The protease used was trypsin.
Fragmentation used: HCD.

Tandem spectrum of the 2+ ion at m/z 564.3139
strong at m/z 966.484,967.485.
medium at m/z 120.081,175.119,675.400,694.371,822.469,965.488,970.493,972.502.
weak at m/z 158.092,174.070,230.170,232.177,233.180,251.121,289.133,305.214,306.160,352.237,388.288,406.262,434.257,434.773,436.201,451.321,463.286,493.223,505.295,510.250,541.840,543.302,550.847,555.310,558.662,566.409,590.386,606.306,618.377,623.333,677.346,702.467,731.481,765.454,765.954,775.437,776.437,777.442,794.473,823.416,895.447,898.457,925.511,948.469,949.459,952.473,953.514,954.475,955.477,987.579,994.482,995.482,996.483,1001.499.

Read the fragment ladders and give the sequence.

The precursor's neutral mass is 1126.613 Da, given m/z 564.3139 and charge 2+.

y ions in order from the C-terminus, measured from water plus a proton (19.018):
y1 175.119: +156.101 = R
y2 306.160: +131.041 = M
y4 510.250: +204.090 = a gap that fits F + G (order open)
y5 623.333: +113.083 = L/I
y6 694.371: +71.038 = A
Going from the last y ion to the whole peptide (MH+): 433.25 = E with the terminal +304.21

b series, read from the N-terminus, starting from a proton (1.007):
b1 434.257: +433.250 = E with the terminal +304.21
b2 505.295: +71.038 = A
b3 618.377: +113.082 = L/I
b4 675.400: +57.023 = G
b5 822.469: +147.069 = F
b6 953.514: +131.045 = M
Spacing between the final b ion and MH+ minus water: 156.10 = R

Matched peptide: [TMTpro]-EALGFMR. Calculated mass: 1126.613 Da. Caveat: nothing in these steps tells L from I.

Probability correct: 99%
Annotated peaks:
175.119 → y1
822.469 → b5
675.400 → b4
694.371 → y6
120.081 → imm(F)
289.133 → y2-NH3
434.257 → b1
794.473 → a5
618.377 → b3
953.514 → b6
158.092 → y1-NH3
505.295 → b2
555.310 → parent-H2O(2+)
510.250 → y4
493.223 → y4-NH3
623.333 → y5
305.214 → cleaved tag
436.201 → y3-NH3
306.160 → y2
677.346 → y6-NH3
606.306 → y5-NH3
406.262 → a1
925.511 → a6
590.386 → a3